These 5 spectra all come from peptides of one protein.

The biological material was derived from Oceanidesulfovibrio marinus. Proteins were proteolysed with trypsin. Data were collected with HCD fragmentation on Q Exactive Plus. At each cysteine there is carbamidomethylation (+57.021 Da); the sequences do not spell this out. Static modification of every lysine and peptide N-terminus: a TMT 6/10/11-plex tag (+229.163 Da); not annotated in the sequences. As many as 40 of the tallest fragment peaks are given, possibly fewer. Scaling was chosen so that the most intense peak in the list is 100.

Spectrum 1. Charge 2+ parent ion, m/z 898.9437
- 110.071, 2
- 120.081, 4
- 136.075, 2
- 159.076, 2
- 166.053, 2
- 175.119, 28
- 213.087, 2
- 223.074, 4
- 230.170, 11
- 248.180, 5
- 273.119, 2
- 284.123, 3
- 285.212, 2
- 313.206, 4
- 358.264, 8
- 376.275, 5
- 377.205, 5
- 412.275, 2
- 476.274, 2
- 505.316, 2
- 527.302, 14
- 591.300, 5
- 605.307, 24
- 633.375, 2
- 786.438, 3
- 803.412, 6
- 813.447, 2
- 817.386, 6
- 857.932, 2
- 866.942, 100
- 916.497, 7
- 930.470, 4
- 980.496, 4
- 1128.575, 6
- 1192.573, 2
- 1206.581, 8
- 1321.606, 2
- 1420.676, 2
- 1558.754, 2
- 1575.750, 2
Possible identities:
1. M(ox)VDFEIPDAMLDR, 99%
Matched peaks: 120.081 [imm F], 175.119 [y1], 230.170 [intact tag], 273.119 [y2-NH3], 284.123 [internal PDA], 377.205 [b1], 412.275 [b2-CH4SO], 476.274 [b2], 527.302 [b3-CH4SO], 591.300 [b3], 605.307 [y5], 803.412 [b5-CH4SO], 817.386 [y7], 866.942 [p-CH4SO++], 916.497 [b6-CH4SO], 930.470 [y8], 980.496 [b6], 1128.575 [b8-CH4SO], 1192.573 [b8], 1206.581 [y10], 1321.606 [y11], 1420.676 [y12], 1558.754 [b12-CH4SO]

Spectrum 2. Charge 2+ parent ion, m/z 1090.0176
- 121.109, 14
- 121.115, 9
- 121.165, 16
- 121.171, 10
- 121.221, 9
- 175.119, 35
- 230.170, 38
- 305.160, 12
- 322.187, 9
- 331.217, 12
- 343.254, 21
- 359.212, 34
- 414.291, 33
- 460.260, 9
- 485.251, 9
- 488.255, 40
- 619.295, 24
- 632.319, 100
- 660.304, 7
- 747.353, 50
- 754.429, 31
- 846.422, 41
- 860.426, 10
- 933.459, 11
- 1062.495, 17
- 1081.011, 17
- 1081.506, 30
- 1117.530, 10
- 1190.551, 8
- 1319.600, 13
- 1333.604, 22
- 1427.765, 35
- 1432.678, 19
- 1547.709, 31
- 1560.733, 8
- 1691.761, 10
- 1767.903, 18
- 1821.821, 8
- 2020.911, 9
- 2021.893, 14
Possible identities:
1. EEMQVSEQEIDFYFR, 99%
Matched peaks: 175.119 [y1], 230.170 [intact tag], 305.160 [y2-NH3], 322.187 [y2], 331.217 [a1], 359.212 [b1], 460.260 [a2], 485.251 [y3], 488.255 [b2], 619.295 [b3], 632.319 [y4], 747.353 [b4], 846.422 [b5], 860.426 [y6], 933.459 [b6], 1062.495 [b7], 1081.011 [p-H2O++], 1081.506 [p-NH3++], 1117.530 [y8], 1190.551 [b8], 1319.600 [b9], 1333.604 [y10], 1432.678 [b10], 1547.709 [b11], 1560.733 [y12], 1691.761 [y13]

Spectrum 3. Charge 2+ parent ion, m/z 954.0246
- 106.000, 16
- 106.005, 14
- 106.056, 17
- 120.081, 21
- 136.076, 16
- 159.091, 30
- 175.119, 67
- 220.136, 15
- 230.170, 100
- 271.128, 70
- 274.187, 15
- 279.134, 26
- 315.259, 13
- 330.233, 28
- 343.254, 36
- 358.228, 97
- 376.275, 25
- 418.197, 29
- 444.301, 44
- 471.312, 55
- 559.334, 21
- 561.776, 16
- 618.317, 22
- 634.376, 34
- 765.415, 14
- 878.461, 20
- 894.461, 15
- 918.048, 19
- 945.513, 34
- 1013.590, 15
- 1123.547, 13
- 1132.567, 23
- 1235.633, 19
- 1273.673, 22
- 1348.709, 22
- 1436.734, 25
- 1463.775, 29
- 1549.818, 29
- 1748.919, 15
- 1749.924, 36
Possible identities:
1. QLYMENNLIWVVR, 99%
Matched peaks: 136.076 [imm Y], 159.091 [imm W], 175.119 [y1], 230.170 [intact tag], 274.187 [y2], 330.233 [a1], 358.228 [b1], 471.312 [b2], 559.334 [y4], 634.376 [b3], 765.415 [b4], 894.461 [b5], 945.513 [p-NH3++], 1013.590 [y8], 1235.633 [b8], 1273.673 [y10], 1348.709 [b9], 1436.734 [y11], 1549.818 [y12]

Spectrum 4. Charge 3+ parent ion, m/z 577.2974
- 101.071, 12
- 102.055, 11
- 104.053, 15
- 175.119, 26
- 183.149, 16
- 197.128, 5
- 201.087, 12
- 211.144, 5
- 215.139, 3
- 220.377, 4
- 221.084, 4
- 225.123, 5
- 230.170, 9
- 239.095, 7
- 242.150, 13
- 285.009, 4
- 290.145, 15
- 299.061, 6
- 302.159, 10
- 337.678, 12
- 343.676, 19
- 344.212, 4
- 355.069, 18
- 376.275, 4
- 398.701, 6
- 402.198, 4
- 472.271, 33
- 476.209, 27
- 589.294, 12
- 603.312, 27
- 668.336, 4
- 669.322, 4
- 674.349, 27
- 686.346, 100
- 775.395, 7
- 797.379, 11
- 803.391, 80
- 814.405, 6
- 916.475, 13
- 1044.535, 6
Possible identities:
1. NQMAELQPIGEDR, 99%
Matched peaks: 101.071 [imm Q], 102.055 [imm E], 104.053 [imm M], 175.119 [y1], 183.149 [internal PI-CO], 201.087 [internal AE], 211.144 [internal PI], 230.170 [intact tag], 242.150 [internal LQ], 290.145 [y2], 343.676 [y6++], 344.212 [b1], 398.701 [y7-H2O++], 472.271 [b2], 476.209 [y4], 589.294 [y5], 603.312 [b3], 668.336 [y6-H2O], 669.322 [y6-NH3], 674.349 [b4], 686.346 [y6], 775.395 [a5], 797.379 [y7-NH3], 803.391 [b5], 814.405 [y7], 916.475 [b6], 1044.535 [b7]

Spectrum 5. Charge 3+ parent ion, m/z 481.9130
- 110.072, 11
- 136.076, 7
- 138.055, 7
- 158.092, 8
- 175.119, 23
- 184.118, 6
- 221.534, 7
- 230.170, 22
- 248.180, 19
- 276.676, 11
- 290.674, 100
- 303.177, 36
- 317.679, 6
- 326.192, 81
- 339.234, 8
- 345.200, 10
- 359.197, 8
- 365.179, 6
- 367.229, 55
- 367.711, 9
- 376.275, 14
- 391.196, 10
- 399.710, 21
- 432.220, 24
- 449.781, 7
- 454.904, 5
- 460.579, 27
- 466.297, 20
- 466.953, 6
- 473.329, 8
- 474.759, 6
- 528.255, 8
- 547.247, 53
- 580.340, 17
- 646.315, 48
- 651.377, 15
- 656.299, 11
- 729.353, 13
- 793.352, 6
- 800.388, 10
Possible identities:
1. HVNAM(ox)VDEQR, 99%
Matched peaks: 110.072 [imm H], 158.092 [y1-NH3], 175.119 [y1], 184.118 [b1++], 230.170 [intact tag], 290.674 [b3++], 303.177 [y2], 317.679 [b4-NH3++], 326.192 [b4++], 339.234 [a1], 367.229 [b1], 391.196 [b5-NH3++], 399.710 [b5++], 432.220 [y3], 460.579 [p-CH4SO+++], 466.297 [b2], 547.247 [y4], 580.340 [b3], 646.315 [y5], 651.377 [b4], 729.353 [y6-CH4SO], 793.352 [y6], 800.388 [y7-CH4SO]

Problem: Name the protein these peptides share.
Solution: Trigger factor (tig, A0A6P1ZGE1).

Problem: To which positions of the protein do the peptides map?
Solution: NQMAELQPIGEDR (146-158), MVDFEIPDAMLDR (299-311), HVNAMVDEQR (312-321), EEMQVSEQEIDFYFR (366-380), QLYMENNLIWVVR (395-407).

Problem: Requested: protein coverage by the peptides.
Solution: 64 out of 451 residues (14%).